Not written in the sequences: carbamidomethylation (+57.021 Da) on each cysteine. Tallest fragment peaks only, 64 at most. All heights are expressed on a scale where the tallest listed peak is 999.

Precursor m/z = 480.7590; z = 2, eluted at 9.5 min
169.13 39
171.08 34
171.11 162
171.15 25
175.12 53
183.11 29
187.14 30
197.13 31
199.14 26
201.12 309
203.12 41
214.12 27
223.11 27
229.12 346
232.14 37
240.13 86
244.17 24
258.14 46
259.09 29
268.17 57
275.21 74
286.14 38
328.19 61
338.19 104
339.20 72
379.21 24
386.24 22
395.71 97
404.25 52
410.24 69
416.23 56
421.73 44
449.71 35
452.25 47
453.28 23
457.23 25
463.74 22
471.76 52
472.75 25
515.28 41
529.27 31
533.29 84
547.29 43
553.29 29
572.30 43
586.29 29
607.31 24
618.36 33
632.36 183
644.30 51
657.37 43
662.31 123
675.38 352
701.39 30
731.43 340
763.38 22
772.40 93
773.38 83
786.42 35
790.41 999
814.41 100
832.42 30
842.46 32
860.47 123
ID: GIDGSRVEK
Confidence: 0.99
Could also be: -
Modified residues: none
Cleavages seen: 6 of 8
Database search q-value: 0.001
Observed mass: 959.503 Da
Assigned peaks: {"y7": 790.41, "y6": 675.38, "internal ID": 229.12, "internal ID-CO": 201.12, "b2": 171.11, "y6++": 338.19, "b8": 814.41, "y7++": 395.71, "y7-H2O": 772.40, "y7-NH3": 773.38, "prec-H2O++": 471.76, "y8++": 452.25, "a3": 258.14, "y6-H2O": 657.37, "b3": 286.14, "y5": 618.36, "b6": 586.29}

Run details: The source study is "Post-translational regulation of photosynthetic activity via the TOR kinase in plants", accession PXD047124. Sample species: Nicotiana benthamiana. Sample details: material: leaf; treatment: vehicle (DMSO). Digestion: trypsin. Fragment spectra were generated by HCD and measured on Q Exactive.